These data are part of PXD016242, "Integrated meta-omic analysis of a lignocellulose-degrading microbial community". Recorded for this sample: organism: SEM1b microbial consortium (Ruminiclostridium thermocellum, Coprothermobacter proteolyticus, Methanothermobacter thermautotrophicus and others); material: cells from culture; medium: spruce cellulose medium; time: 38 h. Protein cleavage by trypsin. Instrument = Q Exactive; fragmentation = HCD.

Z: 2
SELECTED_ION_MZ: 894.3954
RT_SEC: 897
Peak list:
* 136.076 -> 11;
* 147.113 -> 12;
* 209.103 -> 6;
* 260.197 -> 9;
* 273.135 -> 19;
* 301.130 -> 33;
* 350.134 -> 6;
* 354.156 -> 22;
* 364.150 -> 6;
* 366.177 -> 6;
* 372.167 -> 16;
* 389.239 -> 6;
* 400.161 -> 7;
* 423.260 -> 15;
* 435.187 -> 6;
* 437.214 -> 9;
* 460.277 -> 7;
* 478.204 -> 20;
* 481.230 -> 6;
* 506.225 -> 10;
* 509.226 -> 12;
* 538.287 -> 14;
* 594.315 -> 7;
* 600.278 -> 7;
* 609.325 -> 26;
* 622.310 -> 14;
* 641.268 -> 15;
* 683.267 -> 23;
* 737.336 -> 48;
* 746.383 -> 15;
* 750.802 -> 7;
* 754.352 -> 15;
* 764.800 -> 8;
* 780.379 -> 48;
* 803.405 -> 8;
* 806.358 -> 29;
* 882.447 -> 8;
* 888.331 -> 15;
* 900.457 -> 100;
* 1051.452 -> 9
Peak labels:
136.08,Y immonium
147.11,y_1
209.10,AH internal
260.20,y_2
273.14,a_2
301.13,b_2
350.13,ADY internal
354.16,b_3-H2O
366.18,HID internal
372.17,b_3
423.26,y_3
437.21,AHID internal
478.20,PGHAD internal
481.23,a_4
509.23,b_4
538.29,y_4
594.32,a_5
609.33,y_5
622.31,b_5
641.27,PGHADY internal
683.27,b_12^2
737.34,b_6
746.38,y_6
764.80,b_13^2
803.41,y_7
882.45,y_8-H2O
888.33,b_7
900.46,y_8
1051.45,y_9
Peptide call: HYAHIDC[Trioxidation]PGHADYIK [90%]
Modified residues: trioxidation on C7
Chemical formula: C78H110N22O25S
Theoretical neutral mass: 1786.7733 Da
Mass error: +1.6 ppm
Intensity explained: 78%
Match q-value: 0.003
Residues the ladder does not order: H1-Y2